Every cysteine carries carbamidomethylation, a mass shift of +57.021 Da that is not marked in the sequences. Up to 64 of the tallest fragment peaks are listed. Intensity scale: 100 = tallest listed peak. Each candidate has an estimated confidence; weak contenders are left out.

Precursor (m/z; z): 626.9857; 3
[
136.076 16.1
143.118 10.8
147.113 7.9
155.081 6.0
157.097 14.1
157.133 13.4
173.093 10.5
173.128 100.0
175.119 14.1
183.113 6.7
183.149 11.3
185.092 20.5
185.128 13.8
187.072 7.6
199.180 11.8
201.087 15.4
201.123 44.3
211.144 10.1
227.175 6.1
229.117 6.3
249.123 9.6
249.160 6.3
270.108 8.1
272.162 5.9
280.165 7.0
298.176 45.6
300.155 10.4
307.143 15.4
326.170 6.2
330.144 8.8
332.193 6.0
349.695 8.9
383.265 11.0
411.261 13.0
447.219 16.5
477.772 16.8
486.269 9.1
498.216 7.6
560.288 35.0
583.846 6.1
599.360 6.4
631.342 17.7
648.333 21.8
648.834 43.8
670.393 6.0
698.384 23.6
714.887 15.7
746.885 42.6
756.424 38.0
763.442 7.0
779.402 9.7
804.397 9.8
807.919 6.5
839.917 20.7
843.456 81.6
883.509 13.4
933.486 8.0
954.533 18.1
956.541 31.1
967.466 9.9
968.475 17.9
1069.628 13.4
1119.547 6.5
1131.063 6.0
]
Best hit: SLADPLM[+15.9949]DHPLLPGVCK
Match probability: 90%
PTMs: oxidation on M7 | Chemical formula: C82H135N21O25S2 | Error: -1.4 ppm | Cleavages seen: 7 of 16 | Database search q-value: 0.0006 | Order not fixed by the main ion series: S1-L2, P5-H9, P10-L12, P13-V15
Fragment ions:
147.113,y(1)
173.128,a(2)
183.113,b(2)-H2O
201.123,b(2)
272.162,b(3)
300.155,int. LAD
307.143,y(2)
326.170,int. DPL
560.288,y(5)
714.887,y(13)-CH4SO^2
746.885,y(13)^2
804.397,y(14)^2
807.919,y(15)-CH4SO^2
839.917,y(15)^2
883.509,y(8)

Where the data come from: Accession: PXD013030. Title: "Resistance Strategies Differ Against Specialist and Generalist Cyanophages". Recorded for this sample: organism: Synechococcus; treatment: cyanophage infection. The protein sample was treated with trypsin for digestion. Recorded with HCD fragmentation (instrument: Q Exactive).